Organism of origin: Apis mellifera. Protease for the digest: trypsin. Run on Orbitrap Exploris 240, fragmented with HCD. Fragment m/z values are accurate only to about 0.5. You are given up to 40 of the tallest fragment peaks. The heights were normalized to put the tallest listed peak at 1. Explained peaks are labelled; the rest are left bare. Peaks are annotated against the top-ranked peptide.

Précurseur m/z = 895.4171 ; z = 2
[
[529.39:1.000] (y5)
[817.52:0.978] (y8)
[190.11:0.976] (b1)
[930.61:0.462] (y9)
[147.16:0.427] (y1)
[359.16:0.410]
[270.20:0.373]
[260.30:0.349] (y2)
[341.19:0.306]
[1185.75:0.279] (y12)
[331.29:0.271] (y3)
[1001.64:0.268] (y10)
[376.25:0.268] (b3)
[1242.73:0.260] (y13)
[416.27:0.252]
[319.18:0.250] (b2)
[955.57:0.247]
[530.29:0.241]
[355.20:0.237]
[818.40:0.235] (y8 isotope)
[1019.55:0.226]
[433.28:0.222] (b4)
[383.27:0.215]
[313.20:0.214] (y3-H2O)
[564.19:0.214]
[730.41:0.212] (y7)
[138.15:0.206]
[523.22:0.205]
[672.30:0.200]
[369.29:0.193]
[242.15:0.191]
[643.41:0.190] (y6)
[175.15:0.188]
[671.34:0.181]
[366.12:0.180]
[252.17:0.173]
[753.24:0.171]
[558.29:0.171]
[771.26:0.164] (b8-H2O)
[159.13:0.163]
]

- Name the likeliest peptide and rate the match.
  [+42.0106]-M[+15.9949]EGGDGPSAISSNPTAIK [99%]

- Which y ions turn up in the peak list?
  y1, y2, y3, y5, y6, y7, y8, y9, y10, y12 and y13.

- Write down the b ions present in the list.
  b1, b2, b3 and b4.

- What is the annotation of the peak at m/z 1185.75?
  Ion y12 is the peak at m/z 1185.75: the last 12 residues (PSAISSNPTAIK), charge 1+.